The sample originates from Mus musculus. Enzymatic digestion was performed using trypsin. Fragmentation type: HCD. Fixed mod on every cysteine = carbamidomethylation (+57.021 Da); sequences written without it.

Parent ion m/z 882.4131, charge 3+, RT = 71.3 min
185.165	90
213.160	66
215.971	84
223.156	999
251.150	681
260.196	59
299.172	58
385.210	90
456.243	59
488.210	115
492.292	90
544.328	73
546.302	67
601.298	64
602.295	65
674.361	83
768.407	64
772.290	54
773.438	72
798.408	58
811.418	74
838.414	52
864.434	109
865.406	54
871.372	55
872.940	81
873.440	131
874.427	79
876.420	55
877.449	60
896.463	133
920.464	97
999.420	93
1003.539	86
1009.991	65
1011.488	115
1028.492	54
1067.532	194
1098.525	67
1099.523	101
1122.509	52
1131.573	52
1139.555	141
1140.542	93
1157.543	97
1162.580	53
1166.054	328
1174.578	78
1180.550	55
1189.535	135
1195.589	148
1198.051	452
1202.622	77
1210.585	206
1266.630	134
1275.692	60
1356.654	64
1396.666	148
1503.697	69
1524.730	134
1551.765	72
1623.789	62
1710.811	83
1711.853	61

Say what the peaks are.
- 223.156: a2
- 251.150: b2
- 385.210: int IPSS
- 492.292: y4
- 768.407: y6
- 876.420: prec-H2O+++
- 896.463: y7
- 1011.488: y8
- 1122.509: y9-NH3
- 1139.555: y9
- 1189.535: y20-NH3++
- 1198.051: y20++
- 1210.585: y10
- 1396.666: y11
- 1524.730: y12
- 1623.789: y13
- 1710.811: y14

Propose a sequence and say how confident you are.
HIPSSM[Oxidation]EHSVQWAQDQFEGLFR
Match confidence: 99%